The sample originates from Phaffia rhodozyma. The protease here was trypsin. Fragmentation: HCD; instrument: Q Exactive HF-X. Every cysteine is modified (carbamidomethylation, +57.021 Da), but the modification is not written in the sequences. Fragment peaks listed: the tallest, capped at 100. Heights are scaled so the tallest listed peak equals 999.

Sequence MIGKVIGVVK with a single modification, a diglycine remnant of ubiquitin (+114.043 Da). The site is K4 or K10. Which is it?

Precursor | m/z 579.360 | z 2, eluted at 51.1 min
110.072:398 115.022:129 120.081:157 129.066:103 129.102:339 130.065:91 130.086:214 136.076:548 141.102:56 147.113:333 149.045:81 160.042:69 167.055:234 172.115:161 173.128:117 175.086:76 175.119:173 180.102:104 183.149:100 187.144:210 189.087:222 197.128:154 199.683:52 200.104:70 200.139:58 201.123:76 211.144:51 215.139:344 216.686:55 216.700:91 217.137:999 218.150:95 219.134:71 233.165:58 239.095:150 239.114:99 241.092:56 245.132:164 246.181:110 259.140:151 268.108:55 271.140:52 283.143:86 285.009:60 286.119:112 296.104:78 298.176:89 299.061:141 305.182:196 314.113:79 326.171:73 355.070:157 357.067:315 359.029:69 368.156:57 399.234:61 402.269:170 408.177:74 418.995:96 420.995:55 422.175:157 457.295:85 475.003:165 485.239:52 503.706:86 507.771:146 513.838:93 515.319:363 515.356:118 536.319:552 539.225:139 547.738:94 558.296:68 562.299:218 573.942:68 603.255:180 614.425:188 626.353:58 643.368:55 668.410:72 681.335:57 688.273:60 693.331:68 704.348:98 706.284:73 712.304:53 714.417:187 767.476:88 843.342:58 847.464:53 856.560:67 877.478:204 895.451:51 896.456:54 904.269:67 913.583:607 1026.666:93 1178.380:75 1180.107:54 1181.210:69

K4 is the site: MIGK[GG]VIGVVK. ion(s): y1 at 147.113, y4 at 402.269 and y6 at 614.425 | fits: K4 | does not fit: K10.

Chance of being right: 99%
Fragment matches: y1-H2O = 129.102, y1-NH3 = 130.086, y1 = 147.113, a2 = 217.137, b2 = 245.132, y2 = 246.181, int. GK[GG]V = 399.234, y4 = 402.269, y8++ = 457.295, y9++ = 513.838, y5 = 515.356, y6 = 614.425, y7 = 856.560, y8 = 913.583, y9 = 1026.666